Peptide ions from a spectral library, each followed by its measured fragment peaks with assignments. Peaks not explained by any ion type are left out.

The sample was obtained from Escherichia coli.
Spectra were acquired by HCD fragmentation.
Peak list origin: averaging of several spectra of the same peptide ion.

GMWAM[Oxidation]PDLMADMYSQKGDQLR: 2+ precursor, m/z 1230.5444
(104.053,66) (immonium M)
(136.076,35) (immonium Y)
(159.092,1000) (immonium W)
(161.074,77) (a2)
(175.119,115) (y1)
(185.092,52) (internal PD-28)
(189.070,63) (b2)
(213.087,389) (internal PD)
(229.119,36) (internal DL)
(230.129,97) (internal WA-28)
(258.124,209) (internal WA)
(326.171,404) (internal PDL)
(375.149,346) (b3)
(389.165,36) (internal MWA)
(416.262,208) (y3)
(418.190,47) (a4)
(446.185,260) (b4)
(457.211,105) (internal PDLM)
(528.248,64) (internal PDLMA)
(588.309,212) (y5)
(613.303,48) (y10^2)
(643.275,134) (internal PDLMAD)
(706.335,74) (y12^2)
(716.404,134) (y6)
(771.855,96) (y13^2)
(828.397,128) (y14^2)
(885.910,78) (y15^2)
(925.432,38) (y16-18^2)
(931.495,311) (y8)
(934.437,458) (y16^2)
(1094.558,275) (y9)
(1225.599,264) (y10)
(1340.625,294) (y11)
(1411.662,363) (y12)
(1542.701,172) (y13)
Estimated confidence: 0.98

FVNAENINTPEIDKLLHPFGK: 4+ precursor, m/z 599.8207
(187.108,487) (y2-17)
(204.135,150) (y2)
(219.150,1000) (a2)
(247.145,324) (b2)
(351.203,145) (y3)
(361.188,193) (b3)
(448.256,945) (y4)
(455.214,124) (internal PEID)
(465.269,177) (y12^3)
(585.316,208) (y5)
(675.309,161) (b6)
(697.397,733) (y12^2)
(747.920,168) (y13^2)
(748.424,169) (y13^2 M+1)
(795.938,191) (y14-18^2)
(796.434,292) (y14-17^2)
(804.945,163) (y14^2)
(811.482,176) (y7)
(1054.614,185) (y9)
(1393.783,140) (y12)
Estimated confidence: 0.99